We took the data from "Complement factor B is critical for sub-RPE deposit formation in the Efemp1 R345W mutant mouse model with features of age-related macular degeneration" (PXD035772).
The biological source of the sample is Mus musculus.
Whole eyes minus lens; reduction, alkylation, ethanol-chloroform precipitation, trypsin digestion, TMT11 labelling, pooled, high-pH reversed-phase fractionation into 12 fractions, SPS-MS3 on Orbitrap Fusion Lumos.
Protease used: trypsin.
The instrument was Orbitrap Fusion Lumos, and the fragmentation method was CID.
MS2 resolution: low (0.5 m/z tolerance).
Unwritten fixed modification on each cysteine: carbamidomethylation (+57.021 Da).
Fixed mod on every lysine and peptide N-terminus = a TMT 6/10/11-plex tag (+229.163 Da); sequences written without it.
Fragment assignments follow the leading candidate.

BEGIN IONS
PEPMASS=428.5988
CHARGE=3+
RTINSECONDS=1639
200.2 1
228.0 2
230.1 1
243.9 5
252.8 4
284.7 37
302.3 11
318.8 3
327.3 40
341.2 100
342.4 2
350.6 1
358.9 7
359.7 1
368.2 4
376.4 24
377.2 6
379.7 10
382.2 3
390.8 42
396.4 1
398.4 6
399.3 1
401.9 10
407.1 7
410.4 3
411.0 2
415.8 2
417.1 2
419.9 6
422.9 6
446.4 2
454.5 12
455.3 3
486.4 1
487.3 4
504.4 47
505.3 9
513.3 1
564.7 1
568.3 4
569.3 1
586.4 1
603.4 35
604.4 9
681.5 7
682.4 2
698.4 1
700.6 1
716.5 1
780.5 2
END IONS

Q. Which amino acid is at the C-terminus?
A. That is lysine (K).

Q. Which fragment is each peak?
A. 376.4 = y(1) +K | 504.4 = y(2) +Q | 252.8 = y(2)(2+) | 603.4 = y(3) +V | 302.3 = y(3)(2+) | 716.5 = y(4) +I | 358.9 = y(4)(2+) | 415.8 = y(5)(2+) +N | 568.3 = b(3) +SHN | 284.7 = b(3)(2+) | 681.5 = b(4) +I | 341.2 = b(4)(2+) | 780.5 = b(5) +V | 390.8 = b(5)(2+) | 454.5 = b(2) or b(6)(2+) | 377.2 = y(1) isotope | 505.3 = y(2) isotope | 569.3 = b(3) isotope | 604.4 = y(3) isotope | 682.4 = b(4) isotope

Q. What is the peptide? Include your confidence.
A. SHNIVQK
Reliability: near certain, 99%

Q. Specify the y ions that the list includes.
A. y1, y2, y3, y4 and y5.

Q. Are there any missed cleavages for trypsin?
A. Missed sites: 0.